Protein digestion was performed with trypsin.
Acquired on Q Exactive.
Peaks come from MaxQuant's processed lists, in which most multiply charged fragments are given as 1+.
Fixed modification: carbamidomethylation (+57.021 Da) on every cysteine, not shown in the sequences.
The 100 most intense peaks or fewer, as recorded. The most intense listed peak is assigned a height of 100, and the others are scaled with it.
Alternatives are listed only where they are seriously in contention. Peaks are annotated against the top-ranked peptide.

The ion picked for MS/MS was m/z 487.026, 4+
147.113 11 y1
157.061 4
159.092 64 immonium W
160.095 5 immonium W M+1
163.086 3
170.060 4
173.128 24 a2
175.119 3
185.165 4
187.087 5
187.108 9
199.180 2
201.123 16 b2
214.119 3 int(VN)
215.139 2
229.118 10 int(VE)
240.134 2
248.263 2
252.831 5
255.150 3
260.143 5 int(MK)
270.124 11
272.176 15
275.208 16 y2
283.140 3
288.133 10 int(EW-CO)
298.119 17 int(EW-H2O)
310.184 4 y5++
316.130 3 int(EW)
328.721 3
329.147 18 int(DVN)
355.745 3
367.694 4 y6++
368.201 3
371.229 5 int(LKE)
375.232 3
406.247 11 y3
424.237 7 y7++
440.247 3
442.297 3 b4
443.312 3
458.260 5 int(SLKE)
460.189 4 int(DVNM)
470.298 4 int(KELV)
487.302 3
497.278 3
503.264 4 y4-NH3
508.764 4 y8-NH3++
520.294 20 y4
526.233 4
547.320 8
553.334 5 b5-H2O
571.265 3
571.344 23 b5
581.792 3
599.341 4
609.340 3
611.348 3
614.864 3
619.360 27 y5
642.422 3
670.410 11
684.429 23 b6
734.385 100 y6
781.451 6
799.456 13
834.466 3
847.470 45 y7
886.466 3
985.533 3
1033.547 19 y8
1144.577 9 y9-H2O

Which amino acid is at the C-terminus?
It is lysine (K).

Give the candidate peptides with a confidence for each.
ISLKELVEWIDVNMKK
Probability correct: 99%
Alternatives: n/a

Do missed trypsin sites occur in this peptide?
The count is 2, after K4 and K15.

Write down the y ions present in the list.
y1, y2, y3, y4, y5, y6, y7 and y8.

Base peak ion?
m/z 734.385: y6, the last 6 residues (DVNMKK), charge 1+.

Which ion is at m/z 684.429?
The ion observed at m/z 684.429 is b6. It represents the first 6 residues (ISLKEL), charge 1+.